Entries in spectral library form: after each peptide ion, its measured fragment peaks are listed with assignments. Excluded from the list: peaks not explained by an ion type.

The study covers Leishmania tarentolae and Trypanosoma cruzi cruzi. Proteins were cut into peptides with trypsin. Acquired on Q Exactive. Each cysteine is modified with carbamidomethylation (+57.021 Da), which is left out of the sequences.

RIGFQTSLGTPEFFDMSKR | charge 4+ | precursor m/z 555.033
159.077 20 int. GT
173.129 71 int. SL-CO
175.119 63 y1+
199.108 53 int. TP
201.124 39 int. SL
227.103 60 int. PE
327.214 43 b3+
374.170 22 int. PEF
446.289 35 a4+
474.285 100 b4+
521.288 42 y4+
574.346 17 a5+
602.341 42 b5+
636.313 30 y5+
772.412 38 b7-H2O+
783.386 46 y6+
790.422 38 b7+
930.449 79 y7+
1059.486 25 y8+
1156.550 48 y9+
ID confidence: confident

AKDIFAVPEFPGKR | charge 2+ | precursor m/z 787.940
120.081 3 imm. F
175.119 8 y1+
200.139 12 b2+
219.112 2 int. FA
229.118 4 int. DI
297.156 4 b3-H2O+
315.166 16 b3+
376.187 7 int. DIF
400.256 5 a4+
428.250 11 b4+
447.224 9 int. DIFA
457.282 3 y4+
547.323 5 a5+
575.318 6 b5+
587.326 3 y5-NH3+
604.354 12 y5+
618.360 3 a6+
646.352 10 b6+
717.430 4 a7+
745.429 13 b7+
813.423 3 y7-NH3+
830.452 100 y7+
929.521 23 y8+
1000.550 30 y9+
1147.628 38 y10+
1260.705 7 y11+
1375.742 17 y12+
ID confidence: confident